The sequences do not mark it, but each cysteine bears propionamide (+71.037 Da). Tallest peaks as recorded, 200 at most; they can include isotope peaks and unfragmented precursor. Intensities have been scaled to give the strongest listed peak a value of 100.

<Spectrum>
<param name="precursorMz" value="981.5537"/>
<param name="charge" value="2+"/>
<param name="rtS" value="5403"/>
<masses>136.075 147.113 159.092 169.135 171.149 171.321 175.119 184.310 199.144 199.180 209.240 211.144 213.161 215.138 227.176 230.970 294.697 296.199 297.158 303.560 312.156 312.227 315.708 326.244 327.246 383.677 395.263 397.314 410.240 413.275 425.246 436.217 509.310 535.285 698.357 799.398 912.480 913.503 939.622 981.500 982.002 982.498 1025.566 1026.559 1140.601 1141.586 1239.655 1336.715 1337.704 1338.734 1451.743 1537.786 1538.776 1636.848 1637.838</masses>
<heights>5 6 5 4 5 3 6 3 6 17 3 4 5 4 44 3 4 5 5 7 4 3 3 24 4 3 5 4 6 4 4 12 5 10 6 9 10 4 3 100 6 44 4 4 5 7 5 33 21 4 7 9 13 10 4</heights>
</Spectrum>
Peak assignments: {"227.176": "b2", "1336.715": "y11", "326.244": "b3", "199.180": "a2", "1538.776": "y13 isotope", "436.217": "y3", "535.285": "y4", "912.480": "y7", "1636.848": "y14", "1537.786": "y13", "799.398": "y6", "147.113": "y1", "698.357": "y5", "199.144": "int VV", "171.149": "int VV-28", "159.092": "imm(W)", "213.161": "int LV", "1140.601": "y9", "136.075": "imm(Y)", "1239.655": "y10", "312.156": "int PVD", "1025.566": "y8", "327.246": "b3 isotope", "1637.838": "y14 isotope", "215.138": "int LT", "312.227": "int LVV"}
Ranked matches: {"LLVVSNPVDILTYVAW[Dioxidation]K": "very likely"}
Modifications: dioxidation on W16; Formula: C93H148N20O26; Calculated monoisotopic mass: 1961.0874 Da; Explained intensity: 48%; Backbone bonds with an ion: 13 of 16; Measured neutral mass: 1961.093 Da; Stretches of unproven order: S5-N6, A15-W16

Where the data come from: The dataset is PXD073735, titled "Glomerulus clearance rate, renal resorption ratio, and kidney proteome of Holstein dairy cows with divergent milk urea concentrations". The sample was prepared from Bos taurus. Experimental condition: strain: German Holstein; material: kidney cortex and medulla; medium: total mixed ration, 15% crude protein. Proteins were proteolysed with trypsin. Instrument: Q Exactive HF.